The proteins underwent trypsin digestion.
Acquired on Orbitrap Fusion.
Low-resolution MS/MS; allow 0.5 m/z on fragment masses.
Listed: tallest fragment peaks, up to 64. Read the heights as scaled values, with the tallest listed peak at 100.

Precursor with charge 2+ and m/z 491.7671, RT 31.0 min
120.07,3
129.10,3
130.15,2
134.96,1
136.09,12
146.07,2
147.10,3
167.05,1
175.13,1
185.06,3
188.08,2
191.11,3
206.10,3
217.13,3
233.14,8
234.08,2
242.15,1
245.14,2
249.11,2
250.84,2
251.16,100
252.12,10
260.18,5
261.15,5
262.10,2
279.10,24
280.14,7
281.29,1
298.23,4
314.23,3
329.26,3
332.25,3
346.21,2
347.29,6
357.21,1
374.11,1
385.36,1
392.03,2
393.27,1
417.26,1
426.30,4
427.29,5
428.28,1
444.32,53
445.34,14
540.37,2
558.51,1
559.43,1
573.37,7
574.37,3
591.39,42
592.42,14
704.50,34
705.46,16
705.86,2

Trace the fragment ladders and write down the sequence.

The precursor m/z of 491.7671 at charge 2+ translates to a neutral mass of 981.520 Da.

Take water plus a proton (19.018) as the start and read the y series from the C-terminus:
y1 147.10: +128.08 = K/Q
y2 260.18: +113.08 = L/I
y3 347.29: +87.11 = S
y4 444.32: +97.03 = P
y5 591.39: +147.07 = F
y6 704.50: +113.11 = L/I
What remains between the final y ion and the whole peptide (MH+)? 278.03 = a mass that would fit D + Y, or F + M, or M + M(+15.99)

Result: [278.03]LFPSL(K/Q), incomplete where a mass is shown. L stands for leucine or isoleucine, which have the same mass.

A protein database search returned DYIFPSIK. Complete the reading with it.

278.03 = DY (calculated 278.090)
Whole peptide: calculated 981.517 Da, measured 981.520.

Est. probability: 99%
Peak identities: a2 (251.16), y4 (444.32), y5 (591.39), y6 (704.50), b2 (279.10), y6 M+1 (705.46), y4 M+1 (445.34), y5 M+1 (592.42), immonium Y (136.09), y5-H2O (573.37), y3 (347.29), y2 (260.18), y4-NH3 (427.29), y4-H2O (426.30), y1 (147.10), y1-H2O (129.10), immonium F (120.07), y3-H2O (329.26), y4-NH3 M+1 (428.28)